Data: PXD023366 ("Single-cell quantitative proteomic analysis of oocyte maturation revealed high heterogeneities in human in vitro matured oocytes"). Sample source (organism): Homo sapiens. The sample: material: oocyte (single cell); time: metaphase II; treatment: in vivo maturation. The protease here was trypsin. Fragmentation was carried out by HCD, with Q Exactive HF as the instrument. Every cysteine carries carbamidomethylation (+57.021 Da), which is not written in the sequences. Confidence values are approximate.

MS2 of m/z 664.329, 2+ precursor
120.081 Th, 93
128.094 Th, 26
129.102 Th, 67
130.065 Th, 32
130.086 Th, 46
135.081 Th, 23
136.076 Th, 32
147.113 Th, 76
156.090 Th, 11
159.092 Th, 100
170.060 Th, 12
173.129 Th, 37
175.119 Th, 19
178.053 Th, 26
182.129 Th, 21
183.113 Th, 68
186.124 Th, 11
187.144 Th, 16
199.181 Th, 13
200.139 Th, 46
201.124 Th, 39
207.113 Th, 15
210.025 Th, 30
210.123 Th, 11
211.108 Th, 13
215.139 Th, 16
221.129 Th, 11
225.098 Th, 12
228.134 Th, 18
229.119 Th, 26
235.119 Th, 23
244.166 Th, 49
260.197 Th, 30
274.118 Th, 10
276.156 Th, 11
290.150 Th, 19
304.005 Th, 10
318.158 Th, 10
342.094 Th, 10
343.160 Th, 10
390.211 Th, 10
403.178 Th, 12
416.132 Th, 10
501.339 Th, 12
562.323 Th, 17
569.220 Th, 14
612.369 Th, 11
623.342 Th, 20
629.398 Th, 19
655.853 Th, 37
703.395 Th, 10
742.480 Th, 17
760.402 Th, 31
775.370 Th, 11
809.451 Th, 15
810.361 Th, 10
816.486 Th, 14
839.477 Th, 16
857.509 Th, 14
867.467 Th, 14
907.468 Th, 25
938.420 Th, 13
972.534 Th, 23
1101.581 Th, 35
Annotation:
- 147.113: y1 +K
- 260.197: y2 +L
- 623.342: y5 +SEF
- 760.402: y6 +H
- 907.468: y7 +F
- 129.102: y1-H2O
- 130.086: y1-NH3
- 403.178: b3-H2O
- 207.113: a2
- 120.081: Imm-F
- 159.092: Imm-W
ID: FSWFHSEFLK [99%]
Explained intensity: 33%
Cleavages seen: 5 of 9
Protein: KH domain-containing protein 3 (KHDC3L, Q587J8)
Species: Homo sapiens
Residues the ladder does not order: F1-W3, S6-F8
Probably co-isolated: QVEDDIQQLLK (2+, m/z 664.86): b2 228.134, y4 501.339, y5 629.398, y6 742.480, y7 857.509, y8 972.534, y9 1101.581